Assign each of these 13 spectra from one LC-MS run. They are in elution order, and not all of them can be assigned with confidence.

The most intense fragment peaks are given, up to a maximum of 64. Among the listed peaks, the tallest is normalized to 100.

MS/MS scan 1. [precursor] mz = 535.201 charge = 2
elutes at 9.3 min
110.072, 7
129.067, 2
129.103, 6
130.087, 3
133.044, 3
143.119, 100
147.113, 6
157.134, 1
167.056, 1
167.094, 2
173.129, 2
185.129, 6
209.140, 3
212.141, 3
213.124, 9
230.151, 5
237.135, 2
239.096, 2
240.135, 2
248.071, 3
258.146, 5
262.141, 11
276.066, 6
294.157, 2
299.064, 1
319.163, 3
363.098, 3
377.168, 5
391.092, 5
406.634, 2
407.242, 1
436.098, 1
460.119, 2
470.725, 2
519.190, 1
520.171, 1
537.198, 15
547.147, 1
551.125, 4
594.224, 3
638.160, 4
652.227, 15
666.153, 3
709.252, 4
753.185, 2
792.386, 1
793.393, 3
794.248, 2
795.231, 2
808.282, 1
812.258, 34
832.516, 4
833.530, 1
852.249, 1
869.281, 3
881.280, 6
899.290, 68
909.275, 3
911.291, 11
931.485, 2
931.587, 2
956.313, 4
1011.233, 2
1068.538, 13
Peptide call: no confident match

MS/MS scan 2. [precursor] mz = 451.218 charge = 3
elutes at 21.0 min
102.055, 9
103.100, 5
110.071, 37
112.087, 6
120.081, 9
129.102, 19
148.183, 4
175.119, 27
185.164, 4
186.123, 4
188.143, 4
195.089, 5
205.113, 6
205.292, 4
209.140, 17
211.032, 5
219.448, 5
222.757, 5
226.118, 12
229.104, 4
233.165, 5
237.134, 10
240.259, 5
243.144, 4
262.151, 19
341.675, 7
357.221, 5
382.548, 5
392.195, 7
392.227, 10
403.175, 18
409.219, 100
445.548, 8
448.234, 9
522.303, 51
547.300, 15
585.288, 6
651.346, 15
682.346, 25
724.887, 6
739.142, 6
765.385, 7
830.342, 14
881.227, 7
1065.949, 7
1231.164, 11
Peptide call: (+57.02)-GKC(+57.02)PSNEIFSR [55%]; alternatively GK(+57.02)C(+57.02)PSNEIFSR [15%]; alternatively other [30%]
These differ only in where the modification sits.
Fragment ions (top candidate):
E immonium: 102.055
R-NH3 immonium: 112.087
F immonium: 120.081
y1: 175.119
y3^2+: 205.113
b2-NH3: 226.118
b2: 243.144
y2: 262.151
y3-NH3: 392.195
b3: 403.175
y3: 409.219
p-NH3^3+: 445.548
y4: 522.303
y5: 651.346
y6: 765.385
b7: 830.342

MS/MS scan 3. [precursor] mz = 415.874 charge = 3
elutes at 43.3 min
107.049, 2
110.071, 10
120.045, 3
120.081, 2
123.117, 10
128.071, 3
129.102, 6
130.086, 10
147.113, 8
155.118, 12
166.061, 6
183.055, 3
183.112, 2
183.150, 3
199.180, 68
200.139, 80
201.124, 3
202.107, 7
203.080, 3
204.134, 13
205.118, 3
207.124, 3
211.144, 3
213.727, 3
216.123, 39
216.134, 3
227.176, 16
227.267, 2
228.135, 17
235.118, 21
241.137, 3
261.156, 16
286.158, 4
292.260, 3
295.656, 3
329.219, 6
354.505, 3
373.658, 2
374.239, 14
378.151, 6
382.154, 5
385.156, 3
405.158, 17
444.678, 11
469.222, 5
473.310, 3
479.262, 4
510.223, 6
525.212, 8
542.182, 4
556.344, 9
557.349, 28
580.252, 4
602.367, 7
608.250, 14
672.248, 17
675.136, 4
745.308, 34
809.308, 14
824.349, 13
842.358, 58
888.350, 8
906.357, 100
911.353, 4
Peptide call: IIIPHM(+15.99)C(+57.02)W(+31.99)K [90%]
Modified residues: oxidation on M6, carbamidomethylation on C7 and dioxidation on W8
Monoisotopic mass: 1244.6046 Da
Matched intensity: 49%
Fragment ions:
H immonium: 110.071
y1-H2O: 129.102
y1-NH3: 130.086
y1: 147.113
a2: 199.180
b2: 227.176
internal PHM(+15.99): 382.154
y5^2+: 405.158
y7^2+: 510.223
y3: 525.212
internal PHM(+15.99)C(+57.02): 542.182
y4-CH4SO: 608.250
y4: 672.248
y5-CH4SO: 745.308
y5: 809.308
y6-CH4SO: 842.358
y6: 906.357

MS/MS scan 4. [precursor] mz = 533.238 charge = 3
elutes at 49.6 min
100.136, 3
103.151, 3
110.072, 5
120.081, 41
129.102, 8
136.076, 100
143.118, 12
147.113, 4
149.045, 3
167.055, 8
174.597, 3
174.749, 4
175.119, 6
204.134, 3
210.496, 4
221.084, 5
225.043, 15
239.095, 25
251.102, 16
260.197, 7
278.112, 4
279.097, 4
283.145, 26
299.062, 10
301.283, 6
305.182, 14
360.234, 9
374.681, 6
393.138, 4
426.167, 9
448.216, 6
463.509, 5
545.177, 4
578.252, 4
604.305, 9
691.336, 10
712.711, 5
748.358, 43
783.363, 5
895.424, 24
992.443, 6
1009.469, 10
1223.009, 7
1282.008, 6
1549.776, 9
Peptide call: YFDYNFGSDEK(+57.02)R [70%]; alternatively other [30%]
Fragment ions:
F immonium: 120.081
Y immonium: 136.076
y1: 175.119
internal DY-CO: 251.102
internal YN: 278.112
internal DY: 279.097
a2: 283.145
y2: 360.234
y6^2+: 374.681
internal DYN: 393.138
b3: 426.167
y7^2+: 448.216
y9-NH3^2+: 578.252
y4: 604.305
y5: 691.336
y6: 748.358
y7: 895.424
y8-NH3: 992.443
y8: 1009.469

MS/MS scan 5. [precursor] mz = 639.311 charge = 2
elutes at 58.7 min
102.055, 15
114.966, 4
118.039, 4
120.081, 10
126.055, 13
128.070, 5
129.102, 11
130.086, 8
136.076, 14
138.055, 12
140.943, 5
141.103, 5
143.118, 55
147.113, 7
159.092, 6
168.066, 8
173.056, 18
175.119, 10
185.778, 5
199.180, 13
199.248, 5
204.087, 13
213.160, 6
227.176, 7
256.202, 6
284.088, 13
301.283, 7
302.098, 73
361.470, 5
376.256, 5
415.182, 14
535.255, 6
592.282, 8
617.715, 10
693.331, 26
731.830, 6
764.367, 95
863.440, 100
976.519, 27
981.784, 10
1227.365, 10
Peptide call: DGEIVATW(+15.99)TNR [70%]; alternatively other [30%]
Fragment ions:
E immonium: 102.055
W immonium: 159.092
b2: 173.056
y1: 175.119
internal IV: 213.160
b3-H2O: 284.088
b3: 302.098
b4: 415.182
y4: 592.282
y5: 693.331
y6: 764.367
y7: 863.440
y8: 976.519

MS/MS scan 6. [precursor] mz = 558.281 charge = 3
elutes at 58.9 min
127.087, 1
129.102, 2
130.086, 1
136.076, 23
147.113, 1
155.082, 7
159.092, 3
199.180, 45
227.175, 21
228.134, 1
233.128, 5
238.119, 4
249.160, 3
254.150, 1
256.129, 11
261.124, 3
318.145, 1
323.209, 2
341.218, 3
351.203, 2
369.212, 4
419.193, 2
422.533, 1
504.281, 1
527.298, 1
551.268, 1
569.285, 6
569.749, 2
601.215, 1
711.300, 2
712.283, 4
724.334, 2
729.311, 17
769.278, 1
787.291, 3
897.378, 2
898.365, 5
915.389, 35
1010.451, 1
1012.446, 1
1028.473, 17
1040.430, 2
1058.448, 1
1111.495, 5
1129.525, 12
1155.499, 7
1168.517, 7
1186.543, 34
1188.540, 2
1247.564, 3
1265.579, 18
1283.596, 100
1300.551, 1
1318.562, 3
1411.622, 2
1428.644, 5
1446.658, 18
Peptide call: IIYPGTLWC(+57.02)GH(+57.02)GNK [70%]; alternatively other [30%]
Fragment ions:
internal PG-CO: 127.087
y1-H2O: 129.102
y1-NH3: 130.086
Y immonium: 136.076
y1: 147.113
internal PG: 155.082
W immonium: 159.092
a2: 199.180
b2: 227.175
internal YP-CO: 233.128
internal PGT-H2O: 238.119
internal PGT: 256.129
internal YP: 261.124
internal YPG: 318.145
internal PGTL: 369.212
internal YPGT: 419.193
y5: 569.285
y6-NH3: 712.283
y6: 729.311
y7-NH3: 898.365
y7: 915.389
y8: 1028.473
y9: 1129.525
y10: 1186.543
y11-H2O: 1265.579
y11: 1283.596
y12-H2O: 1428.644
y12: 1446.658

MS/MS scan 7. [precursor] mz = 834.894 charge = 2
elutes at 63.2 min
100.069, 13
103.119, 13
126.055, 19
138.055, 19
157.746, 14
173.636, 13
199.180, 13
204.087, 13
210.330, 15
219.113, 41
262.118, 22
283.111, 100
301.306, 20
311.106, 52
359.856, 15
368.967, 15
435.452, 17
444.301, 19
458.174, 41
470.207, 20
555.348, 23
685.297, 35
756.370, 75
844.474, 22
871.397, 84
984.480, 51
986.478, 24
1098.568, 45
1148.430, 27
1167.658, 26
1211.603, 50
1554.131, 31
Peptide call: M(+15.99)YFNLIDTK(+57.02)C(+57.02)YK [75%]; alternatively other [25%]
Fragment ions:
internal FN: 262.118
a2: 283.111
b2: 311.106
b3: 458.174
y3: 470.207
b5: 685.297
y5: 756.370
y6: 871.397
y7: 984.480
y9: 1211.603

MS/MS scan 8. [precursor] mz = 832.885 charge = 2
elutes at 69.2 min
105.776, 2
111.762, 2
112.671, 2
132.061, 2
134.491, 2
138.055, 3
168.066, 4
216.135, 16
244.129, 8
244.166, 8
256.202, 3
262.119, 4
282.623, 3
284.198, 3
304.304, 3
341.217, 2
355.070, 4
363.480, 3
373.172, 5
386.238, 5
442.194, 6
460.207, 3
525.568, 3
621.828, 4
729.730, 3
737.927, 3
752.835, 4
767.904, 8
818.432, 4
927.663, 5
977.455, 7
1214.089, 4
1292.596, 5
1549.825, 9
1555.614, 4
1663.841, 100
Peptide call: (+57.02)-SVESVEDFDNEIPK [40%]; alternatively other [60%]
Fragment ions:
a2: 216.135
b2: 244.129
y2: 244.166
b3: 373.172
b4-H2O: 442.194
b4: 460.207
y8: 977.455
y11: 1292.596

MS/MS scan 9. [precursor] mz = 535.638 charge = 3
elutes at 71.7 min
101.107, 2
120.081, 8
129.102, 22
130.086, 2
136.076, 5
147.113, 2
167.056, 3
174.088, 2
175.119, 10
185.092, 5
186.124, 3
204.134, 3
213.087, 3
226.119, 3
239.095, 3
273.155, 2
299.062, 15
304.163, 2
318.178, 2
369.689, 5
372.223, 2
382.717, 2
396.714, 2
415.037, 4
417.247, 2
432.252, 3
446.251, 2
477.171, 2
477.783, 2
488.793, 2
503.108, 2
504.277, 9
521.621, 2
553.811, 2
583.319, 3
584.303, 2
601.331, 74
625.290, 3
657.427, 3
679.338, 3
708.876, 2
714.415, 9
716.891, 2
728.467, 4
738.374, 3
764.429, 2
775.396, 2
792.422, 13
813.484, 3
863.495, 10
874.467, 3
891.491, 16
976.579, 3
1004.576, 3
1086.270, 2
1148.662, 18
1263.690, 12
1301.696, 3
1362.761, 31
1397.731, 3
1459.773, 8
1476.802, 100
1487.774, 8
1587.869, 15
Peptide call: KNVDTVLVLPSIER plus a sodium ion in place of a proton (+21.982 Da), site not determined [90%]
Fragment ions:
a1: 101.107
y1: 175.119
internal PS: 185.092
b2-NH3: 226.119
y2: 304.163
b7^2+: 396.714
y3: 417.247
b8^2+: 446.251
y4: 504.277
y5-H2O: 583.319
y5-NH3: 584.303
y5: 601.331
b6: 679.338
y6: 714.415
a7: 764.429
b7-NH3: 775.396
b7: 792.422
y7: 813.484
a8: 863.495
b8-NH3: 874.467
b8: 891.491
a9: 976.579
b9: 1004.576
y11: 1263.690
y12: 1362.761
y13-NH3: 1459.773
y13: 1476.802

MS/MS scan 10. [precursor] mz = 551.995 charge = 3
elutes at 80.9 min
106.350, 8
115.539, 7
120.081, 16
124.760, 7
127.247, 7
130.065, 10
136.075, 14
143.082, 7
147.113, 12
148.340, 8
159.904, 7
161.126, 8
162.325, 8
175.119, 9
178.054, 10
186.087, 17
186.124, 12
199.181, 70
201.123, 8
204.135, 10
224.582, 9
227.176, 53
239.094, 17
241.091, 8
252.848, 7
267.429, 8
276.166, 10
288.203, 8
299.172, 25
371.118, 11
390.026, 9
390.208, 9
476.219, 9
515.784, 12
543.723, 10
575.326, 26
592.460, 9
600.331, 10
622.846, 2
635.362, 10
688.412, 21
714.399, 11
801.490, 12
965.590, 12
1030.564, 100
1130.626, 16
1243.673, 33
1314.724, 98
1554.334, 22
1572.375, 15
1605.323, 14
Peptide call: ILIANVNDLIK(+57.02)NTR [90%]
Modified residues: carbamidomethylation on K11
Monoisotopic mass: 1652.9574 Da
Matched intensity: 58%
Fragment ions:
y1: 175.119
internal AN: 186.087
a2: 199.181
b2: 227.176
y2: 276.166
internal IAN: 299.172
y3: 390.208
y8^2+: 515.784
y4: 575.326
y5: 688.412
y12^2+: 714.399
y6: 801.490
y8: 1030.564
y10: 1243.673
y11: 1314.724

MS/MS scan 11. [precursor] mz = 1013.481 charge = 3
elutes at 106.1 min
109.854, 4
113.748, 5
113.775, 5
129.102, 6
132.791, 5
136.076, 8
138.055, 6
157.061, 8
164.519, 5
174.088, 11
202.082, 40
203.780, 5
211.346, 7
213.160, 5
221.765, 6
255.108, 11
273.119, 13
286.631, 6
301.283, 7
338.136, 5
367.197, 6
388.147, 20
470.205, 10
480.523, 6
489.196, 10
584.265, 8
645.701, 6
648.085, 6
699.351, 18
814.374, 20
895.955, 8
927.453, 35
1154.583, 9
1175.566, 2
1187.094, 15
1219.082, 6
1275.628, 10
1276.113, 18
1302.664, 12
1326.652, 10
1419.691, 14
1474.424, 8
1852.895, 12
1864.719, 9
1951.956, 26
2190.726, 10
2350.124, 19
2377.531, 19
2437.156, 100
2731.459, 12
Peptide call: NSADTISSYFVGK(+57.02)M(+15.99)YFNLIDTKC(+57.02)YK [35%]; alternatively other [65%]
Fragment ions:
y1-H2O: 129.102
Y immonium: 136.076
a2: 174.088
b2: 202.082
b3-H2O: 255.108
b3: 273.119
internal SSY: 338.136
b4: 388.147
y3: 470.205
b5: 489.196
b6-H2O: 584.265
y5: 699.351
y6: 814.374
y7: 927.453
y9: 1154.583
y18^2+: 1175.566
y19^2+: 1219.082
y20^2+: 1275.628
b22-H2O^2+: 1276.113
y18: 2350.124
y19: 2437.156

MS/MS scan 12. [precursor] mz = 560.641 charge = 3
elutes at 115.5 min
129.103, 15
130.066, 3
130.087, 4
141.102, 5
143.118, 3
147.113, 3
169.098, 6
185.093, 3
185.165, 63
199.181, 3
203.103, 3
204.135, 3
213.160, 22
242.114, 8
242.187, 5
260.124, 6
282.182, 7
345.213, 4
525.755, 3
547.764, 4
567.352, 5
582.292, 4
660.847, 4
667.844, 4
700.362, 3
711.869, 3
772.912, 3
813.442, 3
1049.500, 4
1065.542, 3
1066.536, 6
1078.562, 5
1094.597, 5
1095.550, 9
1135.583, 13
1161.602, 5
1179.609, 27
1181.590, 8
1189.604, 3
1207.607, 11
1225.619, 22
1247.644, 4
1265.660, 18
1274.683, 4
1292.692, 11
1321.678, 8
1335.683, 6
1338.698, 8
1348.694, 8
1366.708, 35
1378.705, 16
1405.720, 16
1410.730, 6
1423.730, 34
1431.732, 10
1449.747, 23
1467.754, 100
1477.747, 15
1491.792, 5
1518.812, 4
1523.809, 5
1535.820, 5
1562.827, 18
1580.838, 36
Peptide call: ILSGTLTVDELKDM(+15.99)K picked at isotope +1 [35%]; alternatively other [65%]
Fragment ions:
y1-H2O: 129.103
y1-NH3: 130.087
y1: 147.113
a2: 199.181
y9^2+: 547.764
b6-H2O: 567.352
y10-H2O: 1189.604
y10: 1207.607

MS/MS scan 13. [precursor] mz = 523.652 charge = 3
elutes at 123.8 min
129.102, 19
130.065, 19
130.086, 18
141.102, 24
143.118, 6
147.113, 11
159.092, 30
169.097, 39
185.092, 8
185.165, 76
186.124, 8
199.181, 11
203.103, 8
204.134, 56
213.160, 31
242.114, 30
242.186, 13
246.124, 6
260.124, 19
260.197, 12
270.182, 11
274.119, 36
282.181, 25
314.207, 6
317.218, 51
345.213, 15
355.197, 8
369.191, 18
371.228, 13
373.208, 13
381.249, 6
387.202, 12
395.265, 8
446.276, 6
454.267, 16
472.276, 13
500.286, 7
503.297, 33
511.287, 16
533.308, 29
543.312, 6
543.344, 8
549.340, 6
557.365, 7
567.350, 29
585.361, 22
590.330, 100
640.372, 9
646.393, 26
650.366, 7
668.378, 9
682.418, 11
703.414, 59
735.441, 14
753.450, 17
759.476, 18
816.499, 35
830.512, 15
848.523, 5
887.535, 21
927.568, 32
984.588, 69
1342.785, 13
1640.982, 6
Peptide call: unknown

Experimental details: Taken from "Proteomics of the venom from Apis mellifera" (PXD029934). The sample originates from Apis mellifera. Proteo-transcriptomic and comparative genomic study of the origin of bee venom genes across hymenopteran genomes. This dataset holds a single shotgun proteomics run of crude honeybee venom used to validate transcriptome-predicted venom proteins. Digestion: trypsin. The instrument in this experiment was Q Exactive HF-X.